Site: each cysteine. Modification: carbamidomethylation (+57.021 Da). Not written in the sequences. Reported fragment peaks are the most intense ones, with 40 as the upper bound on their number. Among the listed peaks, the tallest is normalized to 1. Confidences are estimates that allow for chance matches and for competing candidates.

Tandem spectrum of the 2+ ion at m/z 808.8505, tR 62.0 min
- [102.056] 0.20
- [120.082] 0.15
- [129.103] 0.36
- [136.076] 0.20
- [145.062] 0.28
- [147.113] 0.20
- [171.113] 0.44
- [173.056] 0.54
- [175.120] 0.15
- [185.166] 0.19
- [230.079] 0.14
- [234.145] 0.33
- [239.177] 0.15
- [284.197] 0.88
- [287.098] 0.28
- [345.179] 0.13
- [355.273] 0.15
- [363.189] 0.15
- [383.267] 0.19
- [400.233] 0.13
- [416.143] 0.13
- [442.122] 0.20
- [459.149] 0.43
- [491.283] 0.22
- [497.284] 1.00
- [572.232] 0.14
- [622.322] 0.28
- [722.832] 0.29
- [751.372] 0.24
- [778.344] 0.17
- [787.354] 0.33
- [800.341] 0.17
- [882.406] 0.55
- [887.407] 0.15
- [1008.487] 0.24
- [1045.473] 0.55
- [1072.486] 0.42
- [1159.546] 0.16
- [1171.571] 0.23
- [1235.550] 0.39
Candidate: [Carbamyl]-EGNDLYMEMKESK
ID confidence: probable
PTMs: carbamylation on the N-terminus
Intensity explained: 51%
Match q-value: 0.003
Protein's organism: Marchantia polymorpha
Neutral mass: 1615.686 Da
Residues whose order the peaks leave open: N3-D4
Interpreted peaks:
- [102.056] 0.20 "immonium E"
- [120.082] 0.15 "?"
- [129.103] 0.36 "y1-H2O"
- [136.076] 0.20 "immonium Y"
- [145.062] 0.28 "a1"
- [147.113] 0.20 "y1"
- [171.113] 0.44 "?"
- [173.056] 0.54 "b1"
- [175.120] 0.15 "?"
- [185.166] 0.19 "?"
- [230.079] 0.14 "b2"
- [234.145] 0.33 "y2"
- [239.177] 0.15 "?"
- [284.197] 0.88 "?"
- [287.098] 0.28 "internal GND"
- [345.179] 0.13 "y3-H2O"
- [355.273] 0.15 "?"
- [363.189] 0.15 "y3"
- [383.267] 0.19 "?"
- [400.233] 0.13 "?"
- [416.143] 0.13 "?"
- [442.122] 0.20 "b4-NH3"
- [459.149] 0.43 "b4"
- [491.283] 0.22 "y4"
- [497.284] 1.00 "?"
- [572.232] 0.14 "b5"
- [622.322] 0.28 "y5"
- [722.832] 0.29 "y12++"
- [751.372] 0.24 "y6"
- [778.344] 0.17 "?"
- [787.354] 0.33 "?"
- [800.341] 0.17 "prec-NH3++"
- [882.406] 0.55 "y7"
- [887.407] 0.15 "?"
- [1008.487] 0.24 "?"
- [1045.473] 0.55 "y8"
- [1072.486] 0.42 "?"
- [1159.546] 0.16 "?"
- [1171.571] 0.23 "?"
- [1235.550] 0.39 "?"

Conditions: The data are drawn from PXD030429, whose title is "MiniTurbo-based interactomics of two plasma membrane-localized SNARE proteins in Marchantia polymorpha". Sampled organism(s): Marchantia polymorpha. Digestion protease: trypsin. Which instrument and fragmentation? Q Exactive and HCD.